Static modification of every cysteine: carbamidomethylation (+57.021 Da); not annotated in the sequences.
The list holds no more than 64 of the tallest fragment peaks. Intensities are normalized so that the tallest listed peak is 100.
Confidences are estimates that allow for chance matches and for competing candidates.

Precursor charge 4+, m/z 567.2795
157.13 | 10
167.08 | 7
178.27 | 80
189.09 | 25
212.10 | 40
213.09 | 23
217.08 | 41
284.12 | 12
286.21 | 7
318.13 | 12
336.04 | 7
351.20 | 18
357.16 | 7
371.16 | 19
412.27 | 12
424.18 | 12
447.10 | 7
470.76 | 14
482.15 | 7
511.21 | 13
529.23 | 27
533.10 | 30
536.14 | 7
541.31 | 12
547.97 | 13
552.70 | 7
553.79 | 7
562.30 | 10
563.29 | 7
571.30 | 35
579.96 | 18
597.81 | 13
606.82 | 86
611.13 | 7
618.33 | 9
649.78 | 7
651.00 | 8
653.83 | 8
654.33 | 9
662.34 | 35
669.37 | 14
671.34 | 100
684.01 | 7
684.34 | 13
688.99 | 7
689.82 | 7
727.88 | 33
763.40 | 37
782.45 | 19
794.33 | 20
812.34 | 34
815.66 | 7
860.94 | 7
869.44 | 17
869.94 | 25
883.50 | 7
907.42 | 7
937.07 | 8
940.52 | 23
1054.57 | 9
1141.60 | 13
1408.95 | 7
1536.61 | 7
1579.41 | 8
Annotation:
m/z 189.09: a2
m/z 212.10: int PN
m/z 213.09: int PD
m/z 217.08: b2
m/z 284.12: int PDA
m/z 318.13: b3
m/z 412.27: y3
m/z 424.18: int PNPD
m/z 470.76: y8 2+
m/z 511.21: b5-H2O
m/z 529.23: b5
m/z 541.31: y4
m/z 562.30: y10-H2O 2+
m/z 571.30: y10 2+
m/z 579.96: y16 3+
m/z 597.81: y11-H2O 2+
m/z 606.82: y11 2+
m/z 662.34: y12-H2O 2+
m/z 669.37: y5
m/z 671.34: y12 2+
m/z 684.01: y19 3+
m/z 684.34: y19 3+ 13C
m/z 727.88: y13 2+
m/z 763.40: y14 2+
m/z 782.45: y6
m/z 794.33: b8-H2O
m/z 812.34: b8
m/z 860.94: y16-NH3 2+
m/z 869.44: y16 2+
m/z 869.94: y16 2+ 13C
m/z 883.50: y7
m/z 907.42: b9-H2O
m/z 940.52: y8
m/z 1054.57: y9
m/z 1141.60: y10
ID: SETPNPDAIEASNGTIQEHKK
Confidence in the match: very strong
Could also be: n/a
Elemental formula: C94H152N28O37
Monoisotopic mass: 2265.0873 Da
Precursor error: +0.7 ppm
Matched intensity: 71%
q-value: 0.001
From protein: DNA replication regulator SLD3 (SLD3, P53135)

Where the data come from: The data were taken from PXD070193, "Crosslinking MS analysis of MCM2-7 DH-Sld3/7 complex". Organism(s): Saccharomyces cerevisiae. Crosslinking mass spectrometry was used to check the 3D organisation of the phosphorylated MCM2-7 double hexamer bound to Sld3-Sld7, especially the flexible Sld3/7 regions, in support of cryo-EM models. A single BS3-crosslinked preparation was digested and fractionated by size exclusion chromatography, and each fraction was analysed by LC-MS/MS, with some fractions injected twice. enzyme=trypsin. The peptides were measured on Orbitrap Fusion Lumos.